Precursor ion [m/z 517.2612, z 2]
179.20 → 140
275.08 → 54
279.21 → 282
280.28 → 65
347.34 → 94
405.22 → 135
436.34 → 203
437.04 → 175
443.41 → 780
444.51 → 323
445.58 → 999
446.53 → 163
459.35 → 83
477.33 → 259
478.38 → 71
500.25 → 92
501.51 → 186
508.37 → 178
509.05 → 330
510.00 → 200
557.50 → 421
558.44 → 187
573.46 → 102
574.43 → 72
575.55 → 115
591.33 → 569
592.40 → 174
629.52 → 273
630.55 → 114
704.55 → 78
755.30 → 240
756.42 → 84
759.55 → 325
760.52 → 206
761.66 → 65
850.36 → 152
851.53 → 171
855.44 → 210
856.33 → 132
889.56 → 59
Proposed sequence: GSGQM(+15.99)IPTAR, 98%
Mods: oxidation on M5; Calculated monoisotopic mass: 1032.5022 Da; Error: +5.4 ppm; Matched intensity: 33%; Cleavages seen: 4 of 9; Neutral mass: 1032.508 Da
Annotation: 445.58 -> y8^2+ | 557.50 -> y5 | 279.21 -> y5^2+ | 477.33 -> b5 | 558.44 -> y5 isotope | 508.37 -> parent-H2O^2+ | 573.46 -> b6-NH3 | 347.34 -> y3 | 459.35 -> b5-H2O | 704.55 -> y6 | 478.38 -> b5 isotope | 889.56 -> y8

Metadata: The sample material stems from Arabidopsis thaliana. The study identifies Arabidopsis proteins whose phosphorylation changes quickly after hyperosmotic stress (5 min of 0.3 M mannitol). Discovery runs used reciprocal 15N metabolic labeling, each run mixing a treated and a control sample. SCX fractions of the soluble fraction were TiO2-enriched and analysed on an LTQ Orbitrap; targeted SRM validation was done separately. Conditions of this sample: strain: Columbia-0; genotype: wild type; time: 10 d growth, 5 min treatment; medium: modified Murashige and Skoog liquid medium with 1% sucrose; extract: soluble fraction, phosphopeptides enriched by TiO2; fraction: SCX fraction 8. Instrument for these spectra: LTQ Orbitrap. Fragments were measured at unit resolution, so match them within 0.5 m/z.